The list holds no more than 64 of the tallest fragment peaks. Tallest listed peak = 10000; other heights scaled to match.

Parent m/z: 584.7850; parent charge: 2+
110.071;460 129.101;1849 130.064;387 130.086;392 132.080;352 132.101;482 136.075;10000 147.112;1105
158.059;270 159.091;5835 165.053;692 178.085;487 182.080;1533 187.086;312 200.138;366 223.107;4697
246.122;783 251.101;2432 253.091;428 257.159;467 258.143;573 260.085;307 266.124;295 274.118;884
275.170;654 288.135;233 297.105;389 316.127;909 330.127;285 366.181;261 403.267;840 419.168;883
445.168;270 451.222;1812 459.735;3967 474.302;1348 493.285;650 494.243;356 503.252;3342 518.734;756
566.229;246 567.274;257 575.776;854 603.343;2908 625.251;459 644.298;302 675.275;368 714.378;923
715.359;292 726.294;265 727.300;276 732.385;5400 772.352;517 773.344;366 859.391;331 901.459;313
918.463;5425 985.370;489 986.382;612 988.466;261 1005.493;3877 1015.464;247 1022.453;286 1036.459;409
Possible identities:
1. YSWEEAKQK - 0.99
Modifications: none; Molecular formula: C53H77N13O17; Cleavages seen: 8 of 8; Order not fixed by the main ion series: none
Identified fragments: 136.075 [imm(Y)] | 159.091 [imm(W)] | 918.463 [y7] | 732.385 [y6] | 223.107 [a2] | 459.735 [y7++] | 1005.493 [y8] | 503.252 [y8++] | 603.343 [y5] | 251.101 [b2] | 129.101 [y1-H2O] | 451.222 [y7-NH3++] | 474.302 [y4] | 147.112 [y1] | 714.378 [y6-H2O] | 316.127 [int(WE)] | 274.118 [int(SW)] | 419.168 [b3-H2O] | 575.776 [p-H2O++] | 403.267 [y3] | 246.122 [int(SW-CO)] | 275.170 [y2] | 258.143 [y2-NH3] | 257.159 [y2-H2O] | 130.086 [y1-NH3] | 200.138 [int(AK)] | 494.243 [y8-H2O++] | 715.359 [y6-NH3] | 1022.453 [b8] | 330.127 [int(EEA)] | 445.168 [int(WEE)] | 988.466 [y8-NH3] | 288.135 [int(WE-CO)]

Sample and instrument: Species sampled: Homo sapiens. Tandem mass spectra were obtained by HCD.